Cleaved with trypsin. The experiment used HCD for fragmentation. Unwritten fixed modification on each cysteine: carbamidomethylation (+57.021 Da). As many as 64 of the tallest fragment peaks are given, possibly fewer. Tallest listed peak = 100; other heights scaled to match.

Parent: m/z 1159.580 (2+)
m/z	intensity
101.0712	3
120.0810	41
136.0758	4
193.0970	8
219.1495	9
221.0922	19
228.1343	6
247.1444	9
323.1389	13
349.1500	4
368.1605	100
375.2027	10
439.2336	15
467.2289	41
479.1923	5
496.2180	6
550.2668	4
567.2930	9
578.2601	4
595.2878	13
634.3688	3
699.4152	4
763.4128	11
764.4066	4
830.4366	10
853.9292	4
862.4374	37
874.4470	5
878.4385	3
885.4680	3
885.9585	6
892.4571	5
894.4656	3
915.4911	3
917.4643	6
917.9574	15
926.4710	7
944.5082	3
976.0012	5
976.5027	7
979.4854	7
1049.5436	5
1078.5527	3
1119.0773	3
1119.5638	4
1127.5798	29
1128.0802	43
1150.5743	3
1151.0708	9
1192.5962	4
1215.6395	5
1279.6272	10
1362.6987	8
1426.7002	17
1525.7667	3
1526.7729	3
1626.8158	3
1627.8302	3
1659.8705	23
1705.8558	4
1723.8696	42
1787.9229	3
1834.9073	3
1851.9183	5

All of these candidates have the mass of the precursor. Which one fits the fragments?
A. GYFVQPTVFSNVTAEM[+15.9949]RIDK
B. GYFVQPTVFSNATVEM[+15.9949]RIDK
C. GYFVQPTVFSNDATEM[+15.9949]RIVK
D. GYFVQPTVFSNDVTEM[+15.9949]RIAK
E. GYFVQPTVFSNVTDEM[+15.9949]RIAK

E fits best. Totals of matched b and y ions: 19 for A, 17 for B, 17 for C, 19 for D and 21 for E.

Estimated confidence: confident
Annotation:
634.3688: y5
763.4128: y6
878.4385: y7
979.4854: y8
1078.5527: y9
1192.5962: y10
1279.6272: y11
1426.7002: y12
1525.7667: y13
1626.8158: y14
1723.8696: y15
862.4374: y15++
1851.9183: y16
926.4710: y16++
976.0012: y17++
1049.5436: y18++
221.0922: b2
368.1605: b3
467.2289: b4
595.2878: b5
892.4571: b8
699.4152: y6-CH4SO
915.4911: y8-CH4SO
1215.6395: y11-CH4SO
1362.6987: y12-CH4SO
1659.8705: y15-CH4SO
1705.8558: y15-H2O
830.4366: y15-CH4SO++
853.9292: y15-NH3++
1787.9229: y16-CH4SO
1834.9073: y16-NH3
894.4656: y16-CH4SO++
917.4643: y16-H2O++
917.9574: y16-NH3++
578.2601: b5-NH3
874.4470: b8-H2O
193.0970: a2
439.2336: a4
567.2930: a5
1127.5798: p-CH4SO++
1150.5743: p-H2O++
1151.0708: p-NH3++
219.1495: internal FV-CO
228.1343: internal VQ
247.1444: internal FV
349.1500: internal FSN
375.2027: internal FVQ
101.0712: Q immonium
120.0810: F immonium
136.0758: Y immonium
976.5027: y17++ isotope
1128.0802: p-CH4SO++ isotope
1526.7729: y13 isotope
1627.8302: y14 isotope